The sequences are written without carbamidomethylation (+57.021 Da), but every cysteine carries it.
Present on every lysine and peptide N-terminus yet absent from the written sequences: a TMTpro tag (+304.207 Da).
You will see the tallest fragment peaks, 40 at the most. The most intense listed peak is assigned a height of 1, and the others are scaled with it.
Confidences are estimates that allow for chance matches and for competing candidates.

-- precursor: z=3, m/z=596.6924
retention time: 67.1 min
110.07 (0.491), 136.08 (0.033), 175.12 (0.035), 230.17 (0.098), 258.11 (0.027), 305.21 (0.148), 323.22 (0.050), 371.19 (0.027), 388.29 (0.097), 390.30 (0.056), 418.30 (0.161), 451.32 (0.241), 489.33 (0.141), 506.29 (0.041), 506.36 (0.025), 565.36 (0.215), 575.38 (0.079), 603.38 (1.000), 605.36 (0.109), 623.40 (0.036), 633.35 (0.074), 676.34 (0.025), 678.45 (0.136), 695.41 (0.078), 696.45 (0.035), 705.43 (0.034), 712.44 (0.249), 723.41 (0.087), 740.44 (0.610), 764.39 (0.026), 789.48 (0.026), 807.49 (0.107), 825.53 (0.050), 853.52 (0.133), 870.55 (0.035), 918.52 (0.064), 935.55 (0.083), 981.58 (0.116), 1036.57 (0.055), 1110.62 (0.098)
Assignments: 603.38 -> b3, 740.44 -> b4, 110.07 -> immonium H, 712.44 -> a4, 451.32 -> y1, 565.36 -> y2, 418.30 -> b1, 305.21 -> intact tag, 489.33 -> b2, 678.45 -> y3, 853.52 -> b5, 981.58 -> b6, 807.49 -> y4, 1110.62 -> b7, 723.41 -> b4-NH3, 935.55 -> y5, 575.38 -> a3, 918.52 -> y5-NH3, 390.30 -> a1, 825.53 -> a5, 371.19 -> internal LQE, 258.11 -> internal QE, 789.48 -> y4-H2O
Putative peptide: IANHLQELNK
Confidence in the match: confident, 99%
PTMs: only the fixed ones | Molecular formula: C67[13C]14H136N18[15N]4O22 | Theoretical neutral mass: 1787.0551 Da | Mass error: +0.2 ppm | Intensity explained: 83% | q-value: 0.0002 | Order not fixed by the main ion series: none

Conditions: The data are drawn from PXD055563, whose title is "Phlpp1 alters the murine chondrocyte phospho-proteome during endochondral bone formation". Sample origin: Mus musculus. Sample conditions: material: chondrocytes; extract: total protein (unenriched); fraction: 11. Proteolysis was carried out with trypsin. Instrument: Orbitrap Fusion Lumos.